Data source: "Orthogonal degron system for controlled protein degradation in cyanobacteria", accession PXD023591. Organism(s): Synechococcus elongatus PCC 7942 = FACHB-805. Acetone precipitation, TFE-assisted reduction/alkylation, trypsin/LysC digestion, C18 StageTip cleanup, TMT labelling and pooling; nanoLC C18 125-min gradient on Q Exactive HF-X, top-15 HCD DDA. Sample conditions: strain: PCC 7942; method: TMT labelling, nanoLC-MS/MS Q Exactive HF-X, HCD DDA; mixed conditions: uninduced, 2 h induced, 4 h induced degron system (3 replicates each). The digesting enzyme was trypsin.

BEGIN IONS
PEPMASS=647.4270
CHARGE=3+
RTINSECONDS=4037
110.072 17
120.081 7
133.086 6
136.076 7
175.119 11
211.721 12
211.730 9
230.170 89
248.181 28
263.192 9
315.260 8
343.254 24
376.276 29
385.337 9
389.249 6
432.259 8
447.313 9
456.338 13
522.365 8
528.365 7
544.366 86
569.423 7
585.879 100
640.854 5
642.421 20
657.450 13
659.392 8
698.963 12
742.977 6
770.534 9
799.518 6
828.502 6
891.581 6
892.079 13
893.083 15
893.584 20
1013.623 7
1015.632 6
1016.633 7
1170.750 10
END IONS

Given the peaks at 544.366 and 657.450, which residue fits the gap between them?
Taking the difference yields 113.084, in agreement with leucine or isoleucine (L/I), residue mass 113.084.

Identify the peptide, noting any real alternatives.
[TMT6plex]-LILK[TMT6plex]EDIIPAK[TMT6plex] [almost certain]

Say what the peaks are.
376.276  y1
447.313  y2
544.366  y3
657.450  y4
770.534  y5
742.977  y9 2+
799.518  y10 2+
343.254  b1
456.338  b2
569.423  b3
528.365  b5 2+
1170.750  b6
585.879  b6 2+
642.421  b7 2+
698.963  b8 2+
315.260  a1
230.170  intact tag

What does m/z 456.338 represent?
m/z 456.338, ion b2, the first 2 residues (LI), charge 1+.

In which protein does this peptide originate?
NAD(P)H-quinone oxidoreductase subunit 1 (ndhA, Q31NJ6), residues 83 to 93.

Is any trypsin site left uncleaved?
n = 1; after K4.

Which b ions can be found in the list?
b1, b2, b3, b5, b6, b7 and b8.